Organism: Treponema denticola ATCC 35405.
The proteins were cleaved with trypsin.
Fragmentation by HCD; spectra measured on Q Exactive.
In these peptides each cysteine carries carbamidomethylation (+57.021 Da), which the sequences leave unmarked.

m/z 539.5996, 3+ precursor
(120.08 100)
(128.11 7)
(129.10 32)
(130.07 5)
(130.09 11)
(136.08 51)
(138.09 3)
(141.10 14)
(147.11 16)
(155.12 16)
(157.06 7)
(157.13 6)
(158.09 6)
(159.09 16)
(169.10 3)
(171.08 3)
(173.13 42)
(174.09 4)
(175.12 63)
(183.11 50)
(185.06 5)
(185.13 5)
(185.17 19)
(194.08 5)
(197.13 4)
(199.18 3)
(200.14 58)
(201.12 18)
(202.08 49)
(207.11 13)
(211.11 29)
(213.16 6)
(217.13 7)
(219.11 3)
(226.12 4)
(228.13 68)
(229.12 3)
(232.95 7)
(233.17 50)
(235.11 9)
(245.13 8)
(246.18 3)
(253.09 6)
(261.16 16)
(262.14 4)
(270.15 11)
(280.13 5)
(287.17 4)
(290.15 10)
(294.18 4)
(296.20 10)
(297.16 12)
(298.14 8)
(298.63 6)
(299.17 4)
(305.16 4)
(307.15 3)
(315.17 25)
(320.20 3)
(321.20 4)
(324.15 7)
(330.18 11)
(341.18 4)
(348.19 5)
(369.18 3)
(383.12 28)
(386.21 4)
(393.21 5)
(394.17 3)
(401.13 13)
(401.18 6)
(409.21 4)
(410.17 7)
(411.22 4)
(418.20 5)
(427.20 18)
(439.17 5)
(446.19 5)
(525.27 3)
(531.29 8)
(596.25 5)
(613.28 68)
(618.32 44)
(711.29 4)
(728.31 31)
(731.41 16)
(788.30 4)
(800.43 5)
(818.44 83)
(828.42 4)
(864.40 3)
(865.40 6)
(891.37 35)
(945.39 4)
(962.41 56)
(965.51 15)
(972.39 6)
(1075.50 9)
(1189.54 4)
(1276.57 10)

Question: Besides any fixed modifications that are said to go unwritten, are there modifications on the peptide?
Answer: None to report.

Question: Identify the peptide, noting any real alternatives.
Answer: LNISNIAYDWHDR
Reliability: 99%

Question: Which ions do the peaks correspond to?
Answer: imm(Y) = 136.08 | y1-NH3 = 158.09 | imm(W) = 159.09 | y1 = 175.12 | a2 = 200.14 | b2-NH3 = 211.11 | b2 = 228.13 | y2 = 290.15 | int(NIS-H2O) = 297.16 | y4-H2O 2+ = 298.14 | y4-NH3 2+ = 298.63 | int(NIA) = 299.17 | y4 2+ = 307.15 | int(NIS) = 315.17 | int(IAY) = 348.19 | int(SNIA) = 386.21 | y3 = 427.20 | int(DWH) = 439.17 | y6 2+ = 446.19 | b5-NH3 = 525.27 | y4-NH3 = 596.25 | y4 = 613.28 | y5-NH3 = 711.29 | y5 = 728.31 | y6 = 891.37 | y7-NH3 = 945.39 | y7 = 962.41 | y8 = 1075.50 | y9 = 1189.54 | y10 = 1276.57

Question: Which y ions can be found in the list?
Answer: y1, y2, y3, y4, y5, y6, y7, y8, y9 and y10.